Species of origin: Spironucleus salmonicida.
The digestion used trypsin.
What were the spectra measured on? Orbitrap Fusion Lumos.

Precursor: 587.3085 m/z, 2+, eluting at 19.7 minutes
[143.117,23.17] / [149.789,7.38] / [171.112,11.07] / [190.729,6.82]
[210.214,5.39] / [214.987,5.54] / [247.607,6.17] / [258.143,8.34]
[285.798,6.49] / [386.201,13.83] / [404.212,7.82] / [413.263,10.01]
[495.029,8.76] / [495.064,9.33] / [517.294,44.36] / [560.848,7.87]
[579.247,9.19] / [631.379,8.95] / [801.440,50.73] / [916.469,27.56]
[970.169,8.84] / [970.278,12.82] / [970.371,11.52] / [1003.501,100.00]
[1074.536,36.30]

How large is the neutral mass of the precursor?
The calculation (m/z − 1.00728) × 2 returns 1172.602 Da.

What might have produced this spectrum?
VASDGNILEQK
Confidence: 0.99

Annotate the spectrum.
  143.117 a2
  171.112 b2
  258.143 b3
  386.201 y3-18
  404.212 y3
  517.294 y4
  801.440 y7
  916.469 y8
  1003.501 y9
  1074.536 y10

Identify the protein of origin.
NT_PAP_TUTase domain-containing protein (SS50377_18645, V6LDQ3), residues 276 to 286.

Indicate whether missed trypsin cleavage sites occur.
Missed cleavages: none.

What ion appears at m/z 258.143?
It is b3 at m/z 258.143: the first 3 residues (VAS), charge 1+.